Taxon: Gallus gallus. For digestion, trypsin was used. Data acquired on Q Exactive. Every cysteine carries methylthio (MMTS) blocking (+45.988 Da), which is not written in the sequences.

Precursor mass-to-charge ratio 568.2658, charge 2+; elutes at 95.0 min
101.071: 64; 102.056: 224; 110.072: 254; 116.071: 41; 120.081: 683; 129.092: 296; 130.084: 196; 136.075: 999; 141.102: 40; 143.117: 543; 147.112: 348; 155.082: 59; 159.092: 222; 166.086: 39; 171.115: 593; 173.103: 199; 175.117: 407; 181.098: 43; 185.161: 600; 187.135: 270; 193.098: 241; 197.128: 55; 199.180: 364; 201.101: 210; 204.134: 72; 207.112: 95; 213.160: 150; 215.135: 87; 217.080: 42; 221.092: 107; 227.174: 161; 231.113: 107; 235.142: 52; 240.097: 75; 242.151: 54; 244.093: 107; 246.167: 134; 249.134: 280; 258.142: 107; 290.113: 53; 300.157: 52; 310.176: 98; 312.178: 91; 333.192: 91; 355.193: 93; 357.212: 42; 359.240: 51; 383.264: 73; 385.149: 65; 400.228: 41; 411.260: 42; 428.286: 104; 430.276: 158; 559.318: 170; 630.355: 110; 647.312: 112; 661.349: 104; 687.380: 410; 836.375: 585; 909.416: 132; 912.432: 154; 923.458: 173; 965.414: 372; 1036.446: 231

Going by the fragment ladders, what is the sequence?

The precursor's neutral mass is 1134.517 Da, given m/z 568.2658 and charge 2+.

y ladder as read from the C-terminus, with water plus a proton (19.018) as the base:
y1 175.117: +156.099 = R
y3 359.240: +184.123 = a gap, perhaps A + L/I
y4 430.276: +71.036 = A
y5 559.318: +129.042 = E
y6 630.355: +71.037 = A
y7 687.380: +57.025 = G
y8 836.375: +148.995 = C(+45.99)
y9 965.414: +129.039 = E
y10 1036.446: +71.032 = A
Mass difference, last y ion to MH+: 99.08 = V

b series from the N-terminal end, starting value H+ (1.007):
b2 171.115: +170.108 = a gap, perhaps A + V, or G + L/I
b3 300.157: +129.042 = E

The steps fix VAECGAEA[gap 184.123]R, where a mass stands for residues that they leave open.

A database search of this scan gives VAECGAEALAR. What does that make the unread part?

The gap of 184.123 is LA, calculated 184.121.
Peptide mass: 1134.516 Da (calculated).

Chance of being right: 99%
Ions assigned: {"Imm-E": 102.056, "a(2)": 143.117, "b(2)": 171.115, "y(1)": 175.117, "b(3)": 300.157, "y(3)": 359.240, "y(4)": 430.276, "y(5)": 559.318, "y(6)": 630.355, "y(7)": 687.380, "y(8)": 836.375, "y(9)": 965.414, "y(10)": 1036.446}